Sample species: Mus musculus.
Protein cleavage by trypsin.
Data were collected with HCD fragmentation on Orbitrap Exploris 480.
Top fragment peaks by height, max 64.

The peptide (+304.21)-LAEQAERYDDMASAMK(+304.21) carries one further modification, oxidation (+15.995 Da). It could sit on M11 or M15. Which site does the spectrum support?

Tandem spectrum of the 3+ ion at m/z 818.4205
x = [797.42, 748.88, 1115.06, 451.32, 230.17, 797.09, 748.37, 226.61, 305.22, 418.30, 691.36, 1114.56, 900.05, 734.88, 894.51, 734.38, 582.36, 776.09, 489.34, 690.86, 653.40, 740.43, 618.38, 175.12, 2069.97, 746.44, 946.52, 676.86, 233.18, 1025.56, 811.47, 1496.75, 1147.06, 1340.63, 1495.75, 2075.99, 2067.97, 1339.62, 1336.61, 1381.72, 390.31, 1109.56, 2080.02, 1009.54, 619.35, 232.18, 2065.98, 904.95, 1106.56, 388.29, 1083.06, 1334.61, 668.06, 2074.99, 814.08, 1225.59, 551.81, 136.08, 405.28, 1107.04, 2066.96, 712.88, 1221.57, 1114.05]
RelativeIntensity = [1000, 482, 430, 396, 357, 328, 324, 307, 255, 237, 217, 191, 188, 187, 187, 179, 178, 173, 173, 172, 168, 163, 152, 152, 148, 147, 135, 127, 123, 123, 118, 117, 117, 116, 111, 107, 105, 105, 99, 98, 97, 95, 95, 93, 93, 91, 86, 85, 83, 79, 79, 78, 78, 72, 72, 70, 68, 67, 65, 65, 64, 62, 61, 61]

The modification is assigned to M11: (+304.21)-LAEQAERYDDM(+15.99)ASAMK(+304.21). Localization to M11 is in line with y2 at 582.36, y3 at 653.40 and y4 at 740.43; localization to M15 is not.

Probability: 99%
Ions assigned: y1 451.32, y2 582.36, y3 653.40, y4 740.43, y5 811.47, b1 418.30, b2 489.34, b3 618.38, b4 746.44, b6 946.52, b7^2 551.81, b9^2 690.86, b10 1495.75, b10^2 748.37, y6-64 894.51, y7-64 1009.54, y9-17 1334.61, a1 390.31, precursor-64^3 797.09, Y immonium 136.08, tag ion 305.22, b9^2+i 691.36, b10^2+i 748.88, b10+i 1496.75